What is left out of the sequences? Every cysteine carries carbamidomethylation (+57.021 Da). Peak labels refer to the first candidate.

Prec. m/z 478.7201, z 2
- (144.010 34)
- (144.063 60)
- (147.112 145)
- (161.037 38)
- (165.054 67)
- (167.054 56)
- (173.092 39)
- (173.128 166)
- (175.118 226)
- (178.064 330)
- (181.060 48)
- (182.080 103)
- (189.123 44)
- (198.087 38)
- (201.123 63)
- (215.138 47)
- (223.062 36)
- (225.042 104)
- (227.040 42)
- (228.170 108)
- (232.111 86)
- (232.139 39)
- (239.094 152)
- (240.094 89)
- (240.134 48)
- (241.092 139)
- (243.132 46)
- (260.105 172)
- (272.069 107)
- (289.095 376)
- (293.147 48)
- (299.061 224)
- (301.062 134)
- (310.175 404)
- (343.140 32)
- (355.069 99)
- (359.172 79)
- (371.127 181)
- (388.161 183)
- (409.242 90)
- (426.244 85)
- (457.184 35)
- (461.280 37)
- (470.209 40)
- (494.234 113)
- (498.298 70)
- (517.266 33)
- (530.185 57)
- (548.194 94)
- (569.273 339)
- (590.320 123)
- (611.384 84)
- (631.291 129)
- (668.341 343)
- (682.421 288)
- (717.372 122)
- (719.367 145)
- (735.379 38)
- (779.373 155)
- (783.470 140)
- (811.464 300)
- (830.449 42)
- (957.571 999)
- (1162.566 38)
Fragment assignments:
182.080,y1
310.175,y2
409.242,y3
569.273,y4
668.341,y5
289.095,b2
388.161,b3
548.194,b4
293.147,y2-NH3
779.373,y6-NH3
272.069,b2-NH3
530.185,b4-H2O
470.209,prec-NH3(2+)
359.172,int VCV
Sequence: CQVCVKY
Assignment confidence: near certain
Modifications: only the fixed ones | Calculated mass: 955.4256 Da | Error: +0.1 ppm | Share of listed intensity explained: 29% | Protein's organism: Homo sapiens | Peptide ends: one end was not made by the enzyme

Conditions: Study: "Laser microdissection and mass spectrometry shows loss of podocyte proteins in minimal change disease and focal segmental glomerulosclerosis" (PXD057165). Sample species: Homo sapiens. Sample conditions: material: kidney glomeruli (laser-microdissected, FFPE biopsy); clinical group: control (time zero kidney transplant). The proteins underwent trypsin digestion. The mass spectrometer was Q Exactive.